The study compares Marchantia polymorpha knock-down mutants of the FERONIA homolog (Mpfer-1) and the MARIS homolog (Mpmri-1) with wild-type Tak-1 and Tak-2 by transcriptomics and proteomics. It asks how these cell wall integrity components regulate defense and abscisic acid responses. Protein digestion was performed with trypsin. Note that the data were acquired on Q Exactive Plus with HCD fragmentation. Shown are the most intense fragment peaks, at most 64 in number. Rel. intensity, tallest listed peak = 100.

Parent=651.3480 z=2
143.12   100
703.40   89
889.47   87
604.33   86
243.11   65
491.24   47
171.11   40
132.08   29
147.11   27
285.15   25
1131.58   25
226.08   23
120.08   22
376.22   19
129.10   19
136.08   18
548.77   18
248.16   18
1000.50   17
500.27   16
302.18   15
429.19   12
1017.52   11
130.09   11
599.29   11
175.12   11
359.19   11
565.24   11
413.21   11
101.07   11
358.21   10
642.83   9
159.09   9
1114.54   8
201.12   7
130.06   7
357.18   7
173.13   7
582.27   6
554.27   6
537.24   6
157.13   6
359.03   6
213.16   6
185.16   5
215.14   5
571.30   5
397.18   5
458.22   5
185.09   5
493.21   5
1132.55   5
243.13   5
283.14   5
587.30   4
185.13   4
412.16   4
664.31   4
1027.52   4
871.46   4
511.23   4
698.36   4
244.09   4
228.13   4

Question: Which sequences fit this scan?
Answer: {"GINQWVLDQTK": "99%"}

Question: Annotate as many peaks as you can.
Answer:
147.11 → y1+
248.16 → y2+
376.22 → y3+
491.24 → y4+
604.33 → y5+
703.40 → y6+
889.47 → y7+
1017.52 → y8+
1131.58 → y9+
171.11 → b2+
285.15 → b3+
413.21 → b4+
599.29 → b5+
698.36 → b6+
129.10 → y1-H2O+
130.09 → y1-NH3+
358.21 → y3-H2O+
359.19 → y3-NH3+
587.30 → y5-NH3+
871.46 → y7-H2O+
1000.50 → y8-NH3+
500.27 → y8-H2O++
582.27 → b5-NH3+
143.12 → a2+
571.30 → a5+
642.83 → p-NH3++
185.16 → int. VL-CO
213.16 → int. VL
228.13 → int. IN
243.11 → int. NQ
244.09 → int. DQ
357.18 → int. LDQ
429.19 → int. NQW
458.22 → int. LDQT
101.07 → imm(Q)
159.09 → imm(W)

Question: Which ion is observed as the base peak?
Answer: The peak at m/z 143.12 is the ion a2+, which here means the first 2 residues (GI), charge 1+, minus CO.